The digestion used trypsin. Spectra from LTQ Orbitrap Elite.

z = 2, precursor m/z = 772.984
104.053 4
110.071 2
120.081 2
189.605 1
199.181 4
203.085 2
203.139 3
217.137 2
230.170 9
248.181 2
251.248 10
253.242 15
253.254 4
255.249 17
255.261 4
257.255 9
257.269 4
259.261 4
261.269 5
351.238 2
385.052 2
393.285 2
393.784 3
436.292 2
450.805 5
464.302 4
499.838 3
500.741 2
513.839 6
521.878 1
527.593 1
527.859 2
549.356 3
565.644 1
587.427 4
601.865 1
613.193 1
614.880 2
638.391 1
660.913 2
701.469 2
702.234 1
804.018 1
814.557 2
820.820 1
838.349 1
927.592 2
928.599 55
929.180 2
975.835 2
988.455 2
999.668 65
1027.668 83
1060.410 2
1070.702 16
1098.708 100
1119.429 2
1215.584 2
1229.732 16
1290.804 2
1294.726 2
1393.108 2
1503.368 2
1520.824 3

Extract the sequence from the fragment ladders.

The precursor ion at m/z 772.984 carries charge 2+, so its neutral mass is 1543.953 Da.

From the N-terminus, the b series, with one proton (1.007) as its origin:
b1 587.427: +586.420 = K(+229.16) with the terminal +229.16
b(n) 701.469: +114.042 = maybe N, or G + G
b(n) 814.557: +113.088 = L/I
b(n) 928.599: +114.042 = maybe N, or G + G
b(n) 1027.668: +99.069 = V
b(n) 1098.708: +71.040 = A
b(n) 1229.732: +131.024 = M
From the final b ion to the whole peptide (MH+ minus water): 297.22 = an unassigned stretch

Result: [TMT6plex]-K[TMT6plex]<gap 114.042>L<gap 114.042>VAM<gap 297.22>, incomplete where a mass is shown. L = Leu or Ile.

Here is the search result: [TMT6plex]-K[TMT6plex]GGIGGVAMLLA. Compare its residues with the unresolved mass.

- GG: calculated 114.043, observed 114.042
- GG: calculated 114.043, observed 114.042
- LLA: calculated 297.205, observed 297.22
Whole peptide: calculated 1543.953 Da, measured 1543.953.

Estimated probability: 99%
Annotated peaks:
  1098.708 b_8
  1027.668 b_7
  999.668 a_7
  928.599 b_6
  1229.732 b_9
  1070.702 a_8
  230.170 whole tag
  104.053 imm(M)
  587.427 b_1
  203.139 y_2
  814.557 b_4
  701.469 b_3
  203.085 int. AM